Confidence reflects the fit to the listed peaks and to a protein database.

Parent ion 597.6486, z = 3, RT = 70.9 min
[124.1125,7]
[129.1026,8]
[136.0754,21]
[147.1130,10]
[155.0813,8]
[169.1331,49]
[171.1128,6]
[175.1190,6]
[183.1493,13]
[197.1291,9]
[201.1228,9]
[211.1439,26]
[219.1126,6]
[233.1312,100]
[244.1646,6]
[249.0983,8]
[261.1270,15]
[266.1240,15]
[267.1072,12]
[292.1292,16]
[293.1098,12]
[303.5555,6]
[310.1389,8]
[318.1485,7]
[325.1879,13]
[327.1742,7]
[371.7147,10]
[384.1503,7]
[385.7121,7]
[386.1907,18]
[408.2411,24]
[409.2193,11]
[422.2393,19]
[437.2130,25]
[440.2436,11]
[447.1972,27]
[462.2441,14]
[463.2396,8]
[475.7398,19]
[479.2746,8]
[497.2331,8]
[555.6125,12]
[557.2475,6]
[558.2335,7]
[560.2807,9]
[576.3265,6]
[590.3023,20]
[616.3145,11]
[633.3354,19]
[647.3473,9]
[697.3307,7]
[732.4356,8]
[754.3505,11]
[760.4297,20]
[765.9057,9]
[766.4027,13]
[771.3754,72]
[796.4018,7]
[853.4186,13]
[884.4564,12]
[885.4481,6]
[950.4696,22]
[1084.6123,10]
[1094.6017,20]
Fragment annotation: 310.1389 is y2; 447.1972 is y3; 771.3754 is y6; 386.1907 is y6²⁺; 884.4564 is y7; 1094.6017 is y9; 765.9057 is y13²⁺; 261.1270 is b2; 318.1485 is b3; 560.2807 is b5; 697.3307 is b6; 292.1292 is y2-H2O; 293.1098 is y2-NH3; 557.2475 is y4-H2O; 558.2335 is y4-NH3; 754.3505 is y6-NH3; 197.1291 is b2-CH4SO; 633.3354 is b6-CH4SO; 233.1312 is a2; 325.1879 is internal PVQ; 437.2130 is internal GLEH; 462.2441 is internal PVQH; 590.3023 is internal PVQHQ; 136.0754 is Imm-Y; 766.4027 is y13²⁺ isotope
First choice: M(+15.99)IGLEHPLIPVQHQY
Confidence: 99%
PTMs: oxidation on M1
Formula: C82H127N21O22S
Intensity explained: 52%
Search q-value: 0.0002
Order taken from the database: M1-I2, L4-E5, P7-L8, P10-Q12, Q14-Y15

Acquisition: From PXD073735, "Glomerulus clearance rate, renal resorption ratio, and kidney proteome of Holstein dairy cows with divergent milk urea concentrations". This sample is of Bos taurus origin. The sample was digested using trypsin. Measurements were performed with Q Exactive HF as the instrument.